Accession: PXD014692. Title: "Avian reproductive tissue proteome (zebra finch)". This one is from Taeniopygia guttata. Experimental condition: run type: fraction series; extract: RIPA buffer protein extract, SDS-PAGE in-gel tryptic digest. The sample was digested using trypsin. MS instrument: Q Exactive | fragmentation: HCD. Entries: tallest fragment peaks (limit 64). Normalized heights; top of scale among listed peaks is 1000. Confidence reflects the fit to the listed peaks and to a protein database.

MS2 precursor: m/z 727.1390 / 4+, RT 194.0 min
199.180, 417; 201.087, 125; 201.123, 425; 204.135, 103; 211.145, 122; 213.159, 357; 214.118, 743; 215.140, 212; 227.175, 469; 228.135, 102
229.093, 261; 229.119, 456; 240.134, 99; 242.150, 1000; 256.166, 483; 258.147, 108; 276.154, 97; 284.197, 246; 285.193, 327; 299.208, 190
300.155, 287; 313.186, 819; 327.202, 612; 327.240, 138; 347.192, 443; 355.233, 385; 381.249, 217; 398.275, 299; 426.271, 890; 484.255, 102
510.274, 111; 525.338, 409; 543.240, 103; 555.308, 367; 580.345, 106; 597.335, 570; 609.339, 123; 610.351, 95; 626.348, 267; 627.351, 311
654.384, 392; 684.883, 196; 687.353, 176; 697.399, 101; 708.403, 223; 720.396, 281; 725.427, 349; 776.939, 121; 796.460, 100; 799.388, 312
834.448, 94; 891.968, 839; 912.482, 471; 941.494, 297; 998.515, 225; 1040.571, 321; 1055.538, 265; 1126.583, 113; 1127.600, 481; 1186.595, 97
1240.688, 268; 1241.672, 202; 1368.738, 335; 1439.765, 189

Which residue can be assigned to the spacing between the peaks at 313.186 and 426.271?
The gap equals 113.085 and corresponds to leucine or isoleucine (L/I), which has a residue mass of 113.084.

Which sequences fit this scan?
{"VAAALVEAANNVDDLAGALSKLSDLHAQ[+0.9840]K": "firm, 98%"}

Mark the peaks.
201.087 is EA internal, 201.123 is LS internal, 213.159 is LV internal, 214.118 is NV internal, 229.093 is NN internal, 229.119 is VE internal, 242.150 is b3, 256.166 is AAL internal, 258.147 is y2-H2O, 276.154 is y2, 284.197 is ALV internal, 285.193 is a4, 300.155 is VEA internal, 313.186 is b4, 327.202 is AAAL internal, 347.192 is y3, 355.233 is AALV internal, 398.275 is a5, 426.271 is b5, 484.255 is y4, 525.338 is b6, 555.308 is y10-H2O++, 597.335 is y5, 654.384 is b7, 684.883 is y13++, 720.396 is y14++, 725.427 is b8, 776.939 is y15++, 796.460 is b9, 799.388 is y7, 834.448 is y16++, 891.968 is y17++, 912.482 is y8, 941.494 is y18++, 998.515 is y19++, 1040.571 is y9, 1055.538 is y20++, 1126.583 is y22++, 1127.600 is y10, 1240.688 is y11, 1368.738 is y13, 1439.765 is y14